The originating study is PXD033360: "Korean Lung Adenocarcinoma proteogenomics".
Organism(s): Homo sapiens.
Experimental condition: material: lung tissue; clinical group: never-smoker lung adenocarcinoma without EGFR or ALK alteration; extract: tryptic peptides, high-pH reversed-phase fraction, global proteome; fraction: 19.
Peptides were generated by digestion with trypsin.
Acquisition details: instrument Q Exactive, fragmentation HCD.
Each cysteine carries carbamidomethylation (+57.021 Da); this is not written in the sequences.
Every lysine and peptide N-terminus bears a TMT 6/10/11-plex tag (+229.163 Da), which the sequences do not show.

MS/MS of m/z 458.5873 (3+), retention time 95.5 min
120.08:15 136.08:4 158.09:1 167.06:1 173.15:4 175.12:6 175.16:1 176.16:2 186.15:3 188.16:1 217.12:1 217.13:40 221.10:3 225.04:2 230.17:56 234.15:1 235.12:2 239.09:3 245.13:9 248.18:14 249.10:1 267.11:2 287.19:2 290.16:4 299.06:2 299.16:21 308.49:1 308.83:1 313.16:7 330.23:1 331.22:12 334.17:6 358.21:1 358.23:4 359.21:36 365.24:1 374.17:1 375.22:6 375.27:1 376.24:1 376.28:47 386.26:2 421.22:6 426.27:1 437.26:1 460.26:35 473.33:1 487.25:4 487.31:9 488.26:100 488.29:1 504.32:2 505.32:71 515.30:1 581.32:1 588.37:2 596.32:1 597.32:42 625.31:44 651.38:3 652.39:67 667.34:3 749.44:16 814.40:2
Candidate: EEHPFEK (99%)
Mods: only the fixed ones
Matched intensity: 82%
Bonds covered: 6 of 6
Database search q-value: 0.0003
From protein: Gamma-aminobutyric acid receptor-associated protein (GABARAP, O95166)
Protein positions: 7-13
Species: Homo sapiens
Order not fixed by the main ion series: none
Fragment annotation: 120.08 = imm F, 217.13 = internal-PF-CO, 230.17 = cleaved tag, 235.12 = internal-HP, 245.13 = internal-PF, 249.10 = internal-EH-H2O, 267.11 = internal-EH, 313.16 = b3++, 331.22 = a1, 359.21 = b1, 374.17 = internal-PFE, 375.22 = y4++, 376.28 = y1, 460.26 = a2, 487.31 = y2-H2O, 488.26 = b2, 488.29 = y2-NH3, 505.32 = y2, 597.32 = a3, 625.31 = b3, 652.39 = y3, 749.44 = y4